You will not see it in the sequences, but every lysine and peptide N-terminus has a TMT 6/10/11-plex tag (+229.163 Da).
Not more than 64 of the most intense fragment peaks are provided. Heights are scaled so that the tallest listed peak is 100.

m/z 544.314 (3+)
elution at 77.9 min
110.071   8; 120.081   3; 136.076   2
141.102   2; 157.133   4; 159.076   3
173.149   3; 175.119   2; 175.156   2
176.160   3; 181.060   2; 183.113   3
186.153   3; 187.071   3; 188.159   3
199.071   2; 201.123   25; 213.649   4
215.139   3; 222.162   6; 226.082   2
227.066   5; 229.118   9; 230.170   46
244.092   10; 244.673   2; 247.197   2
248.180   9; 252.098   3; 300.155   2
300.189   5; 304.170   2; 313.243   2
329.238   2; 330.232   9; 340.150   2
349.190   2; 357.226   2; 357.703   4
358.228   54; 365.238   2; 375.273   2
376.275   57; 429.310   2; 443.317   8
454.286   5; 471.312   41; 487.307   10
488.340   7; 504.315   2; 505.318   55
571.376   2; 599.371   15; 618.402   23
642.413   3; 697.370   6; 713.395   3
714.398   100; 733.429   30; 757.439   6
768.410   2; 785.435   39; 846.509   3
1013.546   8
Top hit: QIQDAIDLEK 99%
Modifications: only the fixed ones
Calculated monoisotopic mass: 1629.9343 Da
Bonds covered: 9 of 9
Fragment annotation: b4 at 714.40, y1 at 376.28, y2 at 505.32, b1 at 358.23, intact tag at 230.17, b2 at 471.31, b5 at 785.44, y4 at 733.43, int(ID-CO) at 201.12, y3 at 618.40, b3 at 599.37, y2-H2O at 487.31, int(QD) at 244.09, int(ID) at 229.12, a1 at 330.23, b7 at 1013.55, a2 at 443.32, b4-NH3 at 697.37, a5 at 757.44, b2-NH3 at 454.29, y5 at 846.51, int(DA-CO) at 159.08, int(DA) at 187.07, a3 at 571.38, int(DAI) at 300.16, b5-NH3 at 768.41

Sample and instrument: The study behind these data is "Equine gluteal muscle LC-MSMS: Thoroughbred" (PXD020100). The analysed material came from Equus caballus. Experimental condition: strain: Thoroughbred; material: gluteus medius muscle; mixed groups: 5 RER-susceptible and 5 control horses in one TMT11 multiplex. The enzyme used for digestion was trypsin. Spectra from Q Exactive HF.